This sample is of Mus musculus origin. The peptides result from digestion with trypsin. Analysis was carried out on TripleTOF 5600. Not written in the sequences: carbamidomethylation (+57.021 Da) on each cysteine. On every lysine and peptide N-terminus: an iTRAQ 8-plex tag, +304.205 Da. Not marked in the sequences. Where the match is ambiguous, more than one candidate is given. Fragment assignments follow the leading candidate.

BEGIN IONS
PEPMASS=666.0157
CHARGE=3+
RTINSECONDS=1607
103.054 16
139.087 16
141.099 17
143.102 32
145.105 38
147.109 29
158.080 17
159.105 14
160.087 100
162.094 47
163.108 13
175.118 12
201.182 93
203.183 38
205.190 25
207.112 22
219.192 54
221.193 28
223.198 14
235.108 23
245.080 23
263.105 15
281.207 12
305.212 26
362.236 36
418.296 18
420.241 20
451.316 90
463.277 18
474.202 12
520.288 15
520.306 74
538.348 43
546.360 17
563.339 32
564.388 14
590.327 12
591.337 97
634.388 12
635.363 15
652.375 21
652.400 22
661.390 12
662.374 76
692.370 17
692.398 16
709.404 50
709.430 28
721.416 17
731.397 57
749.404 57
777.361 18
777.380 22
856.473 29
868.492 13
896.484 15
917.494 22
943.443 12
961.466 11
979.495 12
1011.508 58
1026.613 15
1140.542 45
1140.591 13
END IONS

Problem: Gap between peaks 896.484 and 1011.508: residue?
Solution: Measured gap 115.024 versus residue mass 115.027: a match to aspartate (D).

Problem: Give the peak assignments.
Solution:
591.34  b4
451.32  y1
662.37  b5
520.31  b3
1011.51  b8
749.40  b6
731.40  b6-H2O
709.40  y4
1140.54  b9
538.35  y2
362.24  b1
563.34  a4
856.47  y5
305.21  intact tag
235.11  int. SF
207.11  int. SF-CO
652.40  y3
463.28  b2
721.42  a6
692.40  y4-NH3
635.36  y3-NH3
896.48  b7
634.39  y3-H2O

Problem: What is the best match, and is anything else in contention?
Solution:
* GTGAASFDEFGNSK: 90%

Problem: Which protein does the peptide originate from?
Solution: Transcription initiation factor IIB (Gtf2b, P62915), residues 87 to 100.

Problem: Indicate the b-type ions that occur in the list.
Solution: b1, b2, b3, b4, b5, b6, b7, b8 and b9.